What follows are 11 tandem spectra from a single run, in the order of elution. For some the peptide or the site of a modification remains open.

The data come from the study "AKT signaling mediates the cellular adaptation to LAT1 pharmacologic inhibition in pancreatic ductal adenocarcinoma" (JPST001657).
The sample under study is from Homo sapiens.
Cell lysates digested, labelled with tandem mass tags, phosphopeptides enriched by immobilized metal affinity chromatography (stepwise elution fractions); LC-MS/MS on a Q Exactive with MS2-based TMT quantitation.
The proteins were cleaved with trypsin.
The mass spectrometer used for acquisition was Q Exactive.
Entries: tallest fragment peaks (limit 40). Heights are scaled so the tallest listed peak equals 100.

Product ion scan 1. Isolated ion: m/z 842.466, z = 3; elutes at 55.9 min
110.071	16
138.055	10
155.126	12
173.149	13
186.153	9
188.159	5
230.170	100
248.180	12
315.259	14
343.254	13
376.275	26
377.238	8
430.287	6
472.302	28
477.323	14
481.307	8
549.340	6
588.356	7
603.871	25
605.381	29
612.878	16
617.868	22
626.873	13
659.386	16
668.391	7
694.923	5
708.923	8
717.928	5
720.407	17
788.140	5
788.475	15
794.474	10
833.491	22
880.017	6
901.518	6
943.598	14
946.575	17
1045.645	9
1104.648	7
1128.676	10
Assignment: (+229.16)-ISSK(+229.16)S(+79.97)PGHM(+15.99)VILDQTK(+229.16) selected as M+1
Reliability: medium, 65%
Close rivals: (+229.16)-ISS(+79.97)K(+229.16)SPGHM(+15.99)VILDQTK(+229.16) selected as M+1 [very low, 5%]; none of these [very low, 30%]
Too few site-determining ions to place the modification firmly.
What each peak is (best match): 376.275 y1 | 477.323 y2 | 605.381 y3 | 720.407 y4 | 833.491 y5 | 946.575 y6 | 1045.645 y7 | 343.254 b1 | 430.287 b2 | 588.356 y3-NH3 | 1128.676 y8-CH4SO | 943.598 b5-H3PO4 | 472.302 b5-H3PO4++ | 549.340 b7-H3PO4++ | 617.868 b8-H3PO4++ | 315.259 a1 | 110.071 imm H | 230.170 tag ion

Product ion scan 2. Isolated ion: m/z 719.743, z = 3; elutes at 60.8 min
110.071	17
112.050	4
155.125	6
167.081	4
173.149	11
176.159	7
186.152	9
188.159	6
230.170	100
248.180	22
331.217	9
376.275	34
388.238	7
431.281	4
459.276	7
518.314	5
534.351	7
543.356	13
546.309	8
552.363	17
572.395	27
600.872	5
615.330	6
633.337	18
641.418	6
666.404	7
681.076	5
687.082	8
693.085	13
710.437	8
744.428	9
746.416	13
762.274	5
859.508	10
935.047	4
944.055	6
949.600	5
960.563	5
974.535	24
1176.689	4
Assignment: (+229.16)-TGASSLLN(+0.98)K(+229.16)S(+79.97)SPVK(+229.16)
Reliability: fairly high, 90%
Theoretical neutral mass: 2156.2062 Da; Matched intensity: 66%; Species: Homo sapiens
What each peak is: 376.275 y1 | 572.395 y3 | 331.217 b1 | 388.238 b2 | 459.276 b3 | 546.309 b4 | 633.337 b5 | 746.416 b6 | 859.508 b7 | 974.535 b8 | 666.404 b9++ | 641.418 y4-H2O | 543.356 y6-H3PO4++ | 600.872 y7-H3PO4++ | 615.330 b5-H2O | 744.428 b11-H3PO4++ | 431.281 a3 | 518.314 a4 | 687.082 p-H3PO4+++ | 230.170 tag ion

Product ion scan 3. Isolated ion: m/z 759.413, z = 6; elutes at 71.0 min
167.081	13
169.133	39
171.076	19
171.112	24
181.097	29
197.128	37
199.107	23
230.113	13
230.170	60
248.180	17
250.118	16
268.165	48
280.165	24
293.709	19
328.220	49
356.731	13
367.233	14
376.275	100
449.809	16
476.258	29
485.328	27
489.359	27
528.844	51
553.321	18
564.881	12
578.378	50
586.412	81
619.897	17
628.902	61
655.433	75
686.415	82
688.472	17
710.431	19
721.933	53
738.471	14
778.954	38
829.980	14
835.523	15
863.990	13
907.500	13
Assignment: (+229.16)-TK(+229.16)PLASVTNANTSSTQAAPVAVTTPTVSSGQATPTS(+79.97)PIK(+229.16) selected as M+2
Reliability: low, 60%
Close rivals: (+229.16)-TK(+229.16)PLASVTN(+0.98)ANTSSTQAAPVAVTTPTVSSGQATPT(+79.97)SPIK(+229.16) selected as M+1 [very low, 25%]; none of these [very low, 15%]
Species: Homo sapiens
What each peak is (best match): 376.275 y1 | 489.359 y2 | 586.412 y3 | 293.709 y3++ | 476.258 y6++ | 688.472 b2 | 449.809 b4++ | 485.328 b5++ | 528.844 b6++ | 578.378 b7++ | 628.902 b8++ | 655.433 y4-H3PO4 | 328.220 y4-H3PO4++ | 619.897 b8-H2O++ | 863.990 b13-NH3++ | 907.500 b14-NH3++ | 169.133 internal PV-CO | 171.112 internal VA | 181.097 internal TP-H2O | 197.128 internal PV | 199.107 internal TP | 230.113 internal TQ | 268.165 internal APV | 367.233 internal PVAV | 230.170 tag ion

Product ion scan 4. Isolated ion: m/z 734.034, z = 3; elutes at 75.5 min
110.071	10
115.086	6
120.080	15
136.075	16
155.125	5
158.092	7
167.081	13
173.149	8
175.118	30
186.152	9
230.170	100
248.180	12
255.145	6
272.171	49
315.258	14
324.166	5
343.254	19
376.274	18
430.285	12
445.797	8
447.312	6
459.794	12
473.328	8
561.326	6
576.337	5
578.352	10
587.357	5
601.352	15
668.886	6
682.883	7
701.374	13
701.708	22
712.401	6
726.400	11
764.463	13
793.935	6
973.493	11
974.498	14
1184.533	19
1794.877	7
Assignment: (+229.16)-LSMK(+229.16)PGEYSYFS(+79.97)PR
Reliability: high, 98%
Theoretical neutral mass: 2199.0841 Da; Matched intensity: 67%; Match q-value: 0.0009; Species: Homo sapiens
What each peak is: 175.118 y1 | 272.171 y2 | 343.254 b1 | 430.285 b2 | 561.326 b3 | 459.794 b4++ | 601.352 b7++ | 682.883 b8++ | 726.400 b9++ | 158.092 y1-NH3 | 255.145 y2-NH3 | 1184.533 y10-H3PO4 | 315.258 a1 | 701.374 p-H3PO4+++ | 576.337 internal SMK(+229.16) | 120.080 imm F | 136.075 imm Y | 230.170 tag ion | 701.708 p-H3PO4+++ iso1

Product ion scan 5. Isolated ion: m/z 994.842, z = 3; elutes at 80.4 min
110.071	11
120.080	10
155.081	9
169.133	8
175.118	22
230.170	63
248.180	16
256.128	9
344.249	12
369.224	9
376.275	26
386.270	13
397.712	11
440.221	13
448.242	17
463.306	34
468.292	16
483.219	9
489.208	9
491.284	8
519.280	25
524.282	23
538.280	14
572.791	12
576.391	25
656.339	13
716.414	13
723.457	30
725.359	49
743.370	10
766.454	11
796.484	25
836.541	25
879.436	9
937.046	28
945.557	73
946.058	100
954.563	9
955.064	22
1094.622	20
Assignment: (+229.16)-SMAHS(+79.97)PGPVSQASPGTSSAVLFLSK(+229.16) selected as M+1
Reliability: medium, 80%
Close rivals: (+229.16)-SMAHS(+79.97)PGPVSQ(+0.98)ASPGTSSAVLFLSK(+229.16) [very low, 5%]
Either deamidation, or the instrument picked a heavier isotope.
Species: Homo sapiens
What each peak is (best match): 376.275 y1 | 463.306 y2 | 576.391 y3 | 723.457 y4 | 836.541 y5 | 448.242 b2 | 519.280 b3 | 656.339 b4 | 489.208 b7++ | 725.359 b5-H3PO4 | 879.436 b7-H3PO4 | 440.221 b7-H3PO4++ | 538.280 b9-H3PO4++ | 491.284 a3 | 256.128 internal ASP | 110.071 imm H | 120.080 imm F | 230.170 tag ion

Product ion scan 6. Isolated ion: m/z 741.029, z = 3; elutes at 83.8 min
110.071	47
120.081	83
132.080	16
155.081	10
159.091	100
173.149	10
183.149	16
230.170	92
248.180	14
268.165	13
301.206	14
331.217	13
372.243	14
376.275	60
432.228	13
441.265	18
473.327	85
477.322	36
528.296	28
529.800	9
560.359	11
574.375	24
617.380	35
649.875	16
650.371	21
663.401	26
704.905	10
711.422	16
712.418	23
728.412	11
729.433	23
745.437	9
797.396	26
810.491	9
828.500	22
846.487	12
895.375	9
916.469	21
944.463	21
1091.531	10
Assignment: (+229.16)-AAS(+79.97)SPDGFFWTQGSPK(+229.16)
Reliability: low, 50%
Close rivals: (+229.16)-AASS(+79.97)PDGFFWTQGSPK(+229.16) [low, 45%]
Too few site-determining ions to place the modification firmly.
Species: Homo sapiens
What each peak is (best match): 376.275 y1 | 473.327 y2 | 560.359 y3 | 617.380 y4 | 745.437 y5 | 846.487 y6 | 301.206 b1 | 372.243 b2 | 895.375 b7 | 728.412 y5-NH3 | 441.265 b3-H3PO4 | 528.296 b4-H3PO4 | 797.396 b7-H3PO4 | 944.463 b8-H3PO4 | 1091.531 b9-H3PO4 | 120.081 imm F | 159.091 imm W | 230.170 tag ion

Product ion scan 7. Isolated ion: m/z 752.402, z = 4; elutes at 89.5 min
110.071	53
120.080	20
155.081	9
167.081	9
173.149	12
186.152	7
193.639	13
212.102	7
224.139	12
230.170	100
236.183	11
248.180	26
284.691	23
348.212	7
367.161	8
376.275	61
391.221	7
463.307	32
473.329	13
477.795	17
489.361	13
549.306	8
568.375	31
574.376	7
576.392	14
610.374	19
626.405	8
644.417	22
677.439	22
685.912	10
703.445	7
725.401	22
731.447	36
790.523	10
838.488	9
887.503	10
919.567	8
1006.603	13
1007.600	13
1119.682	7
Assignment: (+229.16)-RLS(+79.97)PPTLLPNS(+79.97)PSHLSELTSLK(+229.16) selected as M+1
Reliability: low, 50%
Close rivals: (+229.16)-RLS(+79.97)PPT(+79.97)LLPNSPSHLSELTSLK(+229.16) selected as M+1 [very low, 15%]; (+229.16)-RLS(+79.97)PPTLLPNSPS(+79.97)HLSELTSLK(+229.16) selected as M+1 [very low, 15%]; (+229.16)-RLS(+79.97)PPTLLPN(+0.98)S(+79.97)PSHLSELTSLK(+229.16) [very low, 5%]
Species: Homo sapiens
What each peak is (best match): 376.275 y1 | 489.361 y2 | 576.392 y3 | 677.439 y4 | 790.523 y5 | 919.567 y6 | 1006.603 y7 | 1119.682 y8 | 193.639 b1++ | 568.375 b3-H3PO4 | 284.691 b3-H3PO4++ | 110.071 imm H | 230.170 tag ion | 1007.600 y7 iso1

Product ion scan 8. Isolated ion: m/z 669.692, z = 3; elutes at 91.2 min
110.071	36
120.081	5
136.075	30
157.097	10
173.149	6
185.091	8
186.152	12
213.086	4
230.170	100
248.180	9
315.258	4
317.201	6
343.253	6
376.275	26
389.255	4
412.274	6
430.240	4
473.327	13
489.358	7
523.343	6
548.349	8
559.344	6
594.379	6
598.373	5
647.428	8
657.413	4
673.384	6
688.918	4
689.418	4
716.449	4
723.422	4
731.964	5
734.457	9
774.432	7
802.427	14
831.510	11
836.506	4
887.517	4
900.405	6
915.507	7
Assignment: (+229.16)-LS(+79.97)FNELYPSGTLK(+229.16)
Reliability: high, 99%
Theoretical neutral mass: 2006.0531 Da; Matched intensity: 60%; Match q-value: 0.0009; Species: Homo sapiens
What each peak is: 376.275 y1 | 489.358 y2 | 647.428 y4 | 734.457 y5 | 831.510 y6 | 343.253 b1 | 900.405 b5 | 716.449 y5-H2O | 412.274 b2-H3PO4 | 559.344 b3-H3PO4 | 673.384 b4-H3PO4 | 802.427 b5-H3PO4 | 915.507 b6-H3PO4 | 315.258 a1 | 120.081 imm F | 136.075 imm Y | 230.170 tag ion

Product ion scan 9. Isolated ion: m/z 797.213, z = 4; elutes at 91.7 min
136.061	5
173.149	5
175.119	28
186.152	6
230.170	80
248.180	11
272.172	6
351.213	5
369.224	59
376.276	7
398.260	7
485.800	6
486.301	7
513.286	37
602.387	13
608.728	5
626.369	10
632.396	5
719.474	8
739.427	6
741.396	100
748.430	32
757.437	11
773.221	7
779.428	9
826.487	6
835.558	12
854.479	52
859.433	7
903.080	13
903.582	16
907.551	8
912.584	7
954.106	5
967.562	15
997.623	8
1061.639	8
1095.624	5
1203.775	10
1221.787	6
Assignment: (+229.16)-PADLDLIQSTPFK(+229.16)PLALK(+229.16)T(+79.97)PPR
Reliability: high, 98%
Theoretical neutral mass: 3184.8234 Da; Matched intensity: 71%; Species: Homo sapiens
What each peak is: 175.119 y1 | 272.172 y2 | 369.224 y3 | 398.260 b2 | 513.286 b3 | 626.369 b4 | 741.396 b5 | 854.479 b6 | 967.562 b7 | 1095.624 b8 | 351.213 y3-H2O | 1203.775 y9-H3PO4 | 602.387 y9-H3PO4++ | 903.080 y12-H3PO4++ | 826.487 a6 | 230.170 tag ion | 903.582 y12-H3PO4++ iso1

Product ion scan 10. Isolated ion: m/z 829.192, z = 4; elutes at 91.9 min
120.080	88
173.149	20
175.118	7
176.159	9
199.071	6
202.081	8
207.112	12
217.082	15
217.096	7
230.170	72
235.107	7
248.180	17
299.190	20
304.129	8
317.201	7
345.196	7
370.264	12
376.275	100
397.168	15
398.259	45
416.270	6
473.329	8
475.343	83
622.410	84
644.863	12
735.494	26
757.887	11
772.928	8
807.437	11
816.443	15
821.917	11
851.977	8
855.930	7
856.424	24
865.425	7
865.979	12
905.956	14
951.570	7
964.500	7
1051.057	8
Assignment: (+229.16)-S(+79.97)VPNTPLRPN(+0.98)QQSVVNSSFSELFVK(+229.16)
Reliability: low, 50%
Close rivals: (+229.16)-S(+79.97)VPN(+0.98)TPLRPNQQSVVNSSFSELFVK(+229.16) [very low, 35%]; none of these [very low, 15%]
Species: Homo sapiens
What each peak is (best match): 376.275 y1 | 475.343 y2 | 622.410 y3 | 735.494 y4 | 951.570 y6 | 397.168 b1 | 757.887 b11++ | 821.917 b12++ | 865.425 b13++ | 964.500 b15++ | 398.259 b2-H3PO4 | 644.863 b10-H3PO4++ | 772.928 b12-H3PO4++ | 816.443 b13-H3PO4++ | 856.424 b13-H2O++ | 865.979 b14-H3PO4++ | 905.956 b14-H2O++ | 199.071 internal SE-H2O | 202.081 internal NS | 207.112 internal SF-CO | 217.082 internal SE | 217.096 internal SF-H2O | 235.107 internal SF | 120.080 imm F | 230.170 tag ion

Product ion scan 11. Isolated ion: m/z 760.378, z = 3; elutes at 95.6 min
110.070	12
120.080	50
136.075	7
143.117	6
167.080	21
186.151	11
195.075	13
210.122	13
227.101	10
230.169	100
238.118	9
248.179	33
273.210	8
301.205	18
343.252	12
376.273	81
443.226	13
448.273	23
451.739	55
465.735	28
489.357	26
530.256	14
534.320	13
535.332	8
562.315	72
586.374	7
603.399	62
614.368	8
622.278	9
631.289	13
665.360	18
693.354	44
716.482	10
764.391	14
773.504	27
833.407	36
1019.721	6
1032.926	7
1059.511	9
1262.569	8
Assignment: (+229.16)-AFNMAS(+79.97)PESDFGINLK(+229.16)
Reliability: high, 99%
Theoretical neutral mass: 2278.1111 Da; Matched intensity: 67%; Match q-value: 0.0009; Species: Homo sapiens
What each peak is: 376.273 y1 | 489.357 y2 | 603.399 y3 | 716.482 y4 | 773.504 y5 | 301.205 b1 | 448.273 b2 | 562.315 b3 | 693.354 b4 | 764.391 b5 | 586.374 y3-NH3 | 833.407 b6-H3PO4 | 1059.511 b8-H3PO4 | 273.210 a1 | 534.320 a3 | 665.360 a4 | 227.101 internal PE | 120.080 imm F | 230.169 tag ion